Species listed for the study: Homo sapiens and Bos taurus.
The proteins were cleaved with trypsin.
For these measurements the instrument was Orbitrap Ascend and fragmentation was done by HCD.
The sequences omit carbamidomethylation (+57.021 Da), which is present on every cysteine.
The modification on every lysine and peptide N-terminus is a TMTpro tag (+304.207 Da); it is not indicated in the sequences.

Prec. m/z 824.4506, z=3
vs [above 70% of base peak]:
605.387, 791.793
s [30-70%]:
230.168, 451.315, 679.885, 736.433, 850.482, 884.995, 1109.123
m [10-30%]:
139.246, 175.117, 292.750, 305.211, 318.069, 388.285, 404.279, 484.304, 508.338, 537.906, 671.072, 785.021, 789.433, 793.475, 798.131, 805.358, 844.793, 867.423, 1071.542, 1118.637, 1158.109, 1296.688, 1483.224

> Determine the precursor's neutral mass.
Using (m/z − 1.00728) × 3, the mass is 2470.330 Da.

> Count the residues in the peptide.
The peptide has 13 residues.

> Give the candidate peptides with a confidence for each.
TKEVYELLDS(ph)PGK
Certainty: 99%

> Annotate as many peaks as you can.
cleaved tag at 305.211, y1 at 451.315, b3++ at 484.304, y2 at 508.338, y3 at 605.387, b6++ at 679.885, b7++ at 736.433, y5-H3PO4 at 789.433, p-H3PO4+++ at 791.793, b9++ at 850.482, b10-H3PO4++ at 884.995

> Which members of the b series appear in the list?
b3, b6, b7 and b9.

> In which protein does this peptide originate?
Bifunctional phosphoribosylaminoimidazole carboxylase/phosphoribosylaminoimidazole succinocarboxamide synthetase (PAICS, P22234, Homo sapiens), residues 18 to 30; the same sequence is also encoded elsewhere (other genes: 1).

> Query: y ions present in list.
y1, y2 and y3.

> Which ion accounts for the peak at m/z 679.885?
The annotation at m/z 679.885 is b6++, which stands for the first 6 residues (TKEVYE), charge 2+.